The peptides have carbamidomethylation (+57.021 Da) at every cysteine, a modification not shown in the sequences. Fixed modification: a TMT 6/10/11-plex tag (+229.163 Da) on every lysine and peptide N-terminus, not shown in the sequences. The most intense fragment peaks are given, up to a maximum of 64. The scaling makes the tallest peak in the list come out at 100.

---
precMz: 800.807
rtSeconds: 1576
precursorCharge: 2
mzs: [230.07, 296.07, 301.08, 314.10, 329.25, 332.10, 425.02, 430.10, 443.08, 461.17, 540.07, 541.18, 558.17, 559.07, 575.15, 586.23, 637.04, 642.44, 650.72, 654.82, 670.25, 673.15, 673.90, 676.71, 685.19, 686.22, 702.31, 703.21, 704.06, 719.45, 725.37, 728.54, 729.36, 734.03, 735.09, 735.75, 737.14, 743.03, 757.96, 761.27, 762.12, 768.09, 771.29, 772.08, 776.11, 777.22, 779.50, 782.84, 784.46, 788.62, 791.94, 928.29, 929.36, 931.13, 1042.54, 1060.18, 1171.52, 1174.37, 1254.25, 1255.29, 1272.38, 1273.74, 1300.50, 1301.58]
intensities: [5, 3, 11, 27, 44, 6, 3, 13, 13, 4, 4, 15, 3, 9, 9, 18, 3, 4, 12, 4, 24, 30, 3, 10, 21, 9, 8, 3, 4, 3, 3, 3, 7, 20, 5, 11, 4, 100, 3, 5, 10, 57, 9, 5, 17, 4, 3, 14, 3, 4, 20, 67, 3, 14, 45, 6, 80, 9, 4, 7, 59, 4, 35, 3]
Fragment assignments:
301.08 → y2 +S(ph)D
430.10 → y3 +E
559.07 → y4 +E
673.15 → y5 +N
931.13 → y7 +EE
1060.18 → y8 +E
1272.38 → y10 +PD
329.25 → b1 +V
670.25 → b4 +PDE
928.29 → b6 +EE
1042.54 → b7 +N
1171.52 → b8 +E
1300.50 → b9 +E
332.10 → y3-H3PO4
461.17 → y4-H3PO4
575.15 → y5-H3PO4
704.06 → y6-H3PO4
1174.37 → y10-H3PO4
1254.25 → y10-H2O
1255.29 → y10-NH3
642.44 → a4
541.18 → b3 or y4-H2O
791.94 → prec-H2O 2+
929.36 → b6 iso1
1301.58 → b9 iso1
Peptide matches: {"VPDEEENEES(ph)D": "very high, 99%"}
Chemical formula: C58[13C]4H95N13[15N]O33P
Explained intensity: 54%
Protein: DNA topoisomerase 2-alpha (TOP2A, P11388)
Location: 1097-1107
Protein's organism: Homo sapiens
Precursor neutral mass: 1599.599 Da

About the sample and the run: Origin (species): Homo sapiens. The peptides come from proteins digested with trypsin. Fragmentation was carried out by CID, with Orbitrap Fusion Lumos as the instrument. Fragment m/z values are accurate only to about 0.5.